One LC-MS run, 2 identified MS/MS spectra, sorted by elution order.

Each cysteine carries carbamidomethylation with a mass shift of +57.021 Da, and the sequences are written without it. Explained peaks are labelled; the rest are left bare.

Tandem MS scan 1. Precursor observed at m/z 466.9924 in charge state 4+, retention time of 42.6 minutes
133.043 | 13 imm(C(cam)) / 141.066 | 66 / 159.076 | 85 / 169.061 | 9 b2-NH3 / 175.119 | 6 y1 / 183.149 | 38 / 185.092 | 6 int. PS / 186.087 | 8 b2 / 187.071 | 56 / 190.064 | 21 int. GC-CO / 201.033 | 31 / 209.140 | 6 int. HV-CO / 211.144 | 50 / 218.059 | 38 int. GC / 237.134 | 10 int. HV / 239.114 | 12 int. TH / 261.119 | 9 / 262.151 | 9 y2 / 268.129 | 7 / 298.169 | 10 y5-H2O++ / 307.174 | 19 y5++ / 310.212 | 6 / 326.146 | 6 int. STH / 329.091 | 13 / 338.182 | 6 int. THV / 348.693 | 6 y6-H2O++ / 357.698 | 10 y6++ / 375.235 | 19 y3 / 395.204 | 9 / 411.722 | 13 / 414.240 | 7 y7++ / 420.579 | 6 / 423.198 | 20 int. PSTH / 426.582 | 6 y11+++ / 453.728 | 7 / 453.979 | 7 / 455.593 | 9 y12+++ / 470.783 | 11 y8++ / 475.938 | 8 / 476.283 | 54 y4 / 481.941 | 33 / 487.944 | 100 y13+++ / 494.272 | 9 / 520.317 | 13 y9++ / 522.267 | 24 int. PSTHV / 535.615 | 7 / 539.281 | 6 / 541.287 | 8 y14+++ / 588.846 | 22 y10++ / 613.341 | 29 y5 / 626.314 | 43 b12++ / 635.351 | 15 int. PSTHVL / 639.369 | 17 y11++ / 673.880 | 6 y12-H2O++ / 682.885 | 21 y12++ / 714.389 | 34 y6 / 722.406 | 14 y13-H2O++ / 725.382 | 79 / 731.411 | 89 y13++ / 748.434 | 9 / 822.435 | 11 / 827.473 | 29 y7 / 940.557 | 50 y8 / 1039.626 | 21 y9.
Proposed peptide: GQGCPSTHVLLTHTISR selected as M+1 (0.90)
Protein: Tumor necrosis factor (TNF, P01375); Protein positions: 142-158

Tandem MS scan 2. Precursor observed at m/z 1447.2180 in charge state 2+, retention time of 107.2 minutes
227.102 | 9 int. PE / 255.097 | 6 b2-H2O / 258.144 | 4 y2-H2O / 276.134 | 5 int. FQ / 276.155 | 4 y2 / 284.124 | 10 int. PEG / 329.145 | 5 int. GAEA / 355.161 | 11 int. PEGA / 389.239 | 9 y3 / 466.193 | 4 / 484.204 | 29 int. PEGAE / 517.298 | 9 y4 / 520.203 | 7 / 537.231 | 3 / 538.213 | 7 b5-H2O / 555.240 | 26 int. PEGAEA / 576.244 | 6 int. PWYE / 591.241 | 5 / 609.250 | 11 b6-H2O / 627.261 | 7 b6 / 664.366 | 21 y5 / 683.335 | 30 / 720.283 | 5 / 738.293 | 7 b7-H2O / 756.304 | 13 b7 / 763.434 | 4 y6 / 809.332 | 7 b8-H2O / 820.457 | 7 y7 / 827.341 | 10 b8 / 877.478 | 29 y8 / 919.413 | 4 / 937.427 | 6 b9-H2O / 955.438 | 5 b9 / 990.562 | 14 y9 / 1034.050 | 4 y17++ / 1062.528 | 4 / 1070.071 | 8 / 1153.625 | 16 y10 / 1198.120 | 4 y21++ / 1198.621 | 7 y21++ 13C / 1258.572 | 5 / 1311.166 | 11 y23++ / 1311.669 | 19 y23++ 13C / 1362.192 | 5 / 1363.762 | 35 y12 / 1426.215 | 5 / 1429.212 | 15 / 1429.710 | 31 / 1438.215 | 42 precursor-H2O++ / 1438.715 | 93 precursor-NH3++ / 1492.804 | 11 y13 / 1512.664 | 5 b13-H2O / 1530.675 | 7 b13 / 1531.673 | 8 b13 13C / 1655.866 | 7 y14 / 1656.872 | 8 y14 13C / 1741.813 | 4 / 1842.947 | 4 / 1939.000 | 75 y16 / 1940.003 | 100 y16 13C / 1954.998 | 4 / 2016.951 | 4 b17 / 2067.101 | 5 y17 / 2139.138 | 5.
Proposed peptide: [Acetyl]-ETPEGAEAKPWYEPIYLGGVFQLEK (0.99)
Precursor mass error: -0.3 ppm; Protein: Tumor necrosis factor (TNF, P01375); Protein positions: 180-204

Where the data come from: Sample origin: Homo sapiens. Experimental condition: strain: A549; material: cells; treatment: TNF-alpha; extract: FLAG-TNF receptor complex pull-down, in-gel digestion; method: SILAC labelling; fraction: 8. Proteolysis was carried out with trypsin. Precursors were fragmented using HCD.